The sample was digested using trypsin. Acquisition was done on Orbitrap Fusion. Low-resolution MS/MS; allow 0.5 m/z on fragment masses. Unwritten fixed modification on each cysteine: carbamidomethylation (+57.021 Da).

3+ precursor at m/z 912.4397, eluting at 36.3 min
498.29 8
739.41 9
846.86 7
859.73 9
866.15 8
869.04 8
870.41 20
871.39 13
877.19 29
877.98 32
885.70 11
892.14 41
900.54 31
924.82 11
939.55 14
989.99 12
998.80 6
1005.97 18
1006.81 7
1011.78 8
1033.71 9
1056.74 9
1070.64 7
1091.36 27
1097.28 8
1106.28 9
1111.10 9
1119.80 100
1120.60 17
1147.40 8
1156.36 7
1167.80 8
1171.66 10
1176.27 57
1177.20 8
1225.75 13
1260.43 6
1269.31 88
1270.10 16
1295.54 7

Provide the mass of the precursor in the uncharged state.
The m/z less the proton mass (1.00728), all multiplied by 3, is 2734.297 Da.

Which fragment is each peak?
- y6, 739.41
- y7, 870.41
- y9, 1070.64
- y10, 1171.66
- y15++, 866.15
- y16++, 939.55
- y18++, 1033.71
- y19++, 1091.36
- y20++, 1119.80
- y21++, 1176.27
- y22++, 1225.75
- y23++, 1269.31
- b5, 498.29
- b17++, 877.19
- b20++, 1056.74
- b21++, 1106.28
- b24++, 1295.54
- b21-H2O++, 1097.28
- y17++ or b19-H2O++, 989.99
- y7 M+1, 871.39

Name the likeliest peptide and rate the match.
1. VVSVIGDSTFFHSGMTSLMDVTYNK - 0.99

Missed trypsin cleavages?
Missed sites: 0.